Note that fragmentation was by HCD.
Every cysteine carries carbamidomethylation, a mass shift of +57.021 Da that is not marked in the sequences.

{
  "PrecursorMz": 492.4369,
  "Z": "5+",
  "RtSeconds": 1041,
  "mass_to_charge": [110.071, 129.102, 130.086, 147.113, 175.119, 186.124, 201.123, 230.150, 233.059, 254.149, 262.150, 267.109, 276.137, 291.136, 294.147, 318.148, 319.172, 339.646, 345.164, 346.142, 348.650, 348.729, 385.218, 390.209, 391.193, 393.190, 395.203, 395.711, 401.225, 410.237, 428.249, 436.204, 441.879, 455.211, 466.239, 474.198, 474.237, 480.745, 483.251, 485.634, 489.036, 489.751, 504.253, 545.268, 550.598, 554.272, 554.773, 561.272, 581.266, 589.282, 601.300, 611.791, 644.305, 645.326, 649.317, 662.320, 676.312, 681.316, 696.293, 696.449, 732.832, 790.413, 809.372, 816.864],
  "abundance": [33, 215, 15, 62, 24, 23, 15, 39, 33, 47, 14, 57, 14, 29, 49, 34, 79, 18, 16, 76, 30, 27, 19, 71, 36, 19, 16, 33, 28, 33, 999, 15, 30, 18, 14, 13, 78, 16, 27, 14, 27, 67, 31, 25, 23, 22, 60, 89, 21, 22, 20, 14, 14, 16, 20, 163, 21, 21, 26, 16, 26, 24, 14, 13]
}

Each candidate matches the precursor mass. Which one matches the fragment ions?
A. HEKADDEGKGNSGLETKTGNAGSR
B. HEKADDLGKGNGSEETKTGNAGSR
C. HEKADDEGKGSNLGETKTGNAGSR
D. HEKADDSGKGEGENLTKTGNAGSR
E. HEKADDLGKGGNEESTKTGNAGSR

The answer is HEKADDLGKGGNEESTKTGNAGSR, option E. Matching the b and y ions to the spectrum gives 16 for A, 20 for B, 16 for C, 16 for D and 24 for E.

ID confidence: 99%
Peak assignments: 110.071: imm. H; 175.119: y1; 262.150: y2; 267.109: b2; 291.136: b5^2; 319.172: y3; 339.646: b6-H2O^2; 348.650: b6^2; 390.209: y4; 395.203: b3; 395.711: y8^2; 466.239: b4; 480.745: y10-H2O^2; 489.751: y10^2; 504.253: y5; 545.268: y11-H2O^2; 550.598: y17^3; 554.272: y11^2; 554.773: b11^2; 561.272: y6; 581.266: b5; 611.791: b12^2; 644.305: y7-H2O; 662.320: y7; 676.312: b13^2; 696.293: b6; 732.832: y15^2; 790.413: y8; 809.372: b7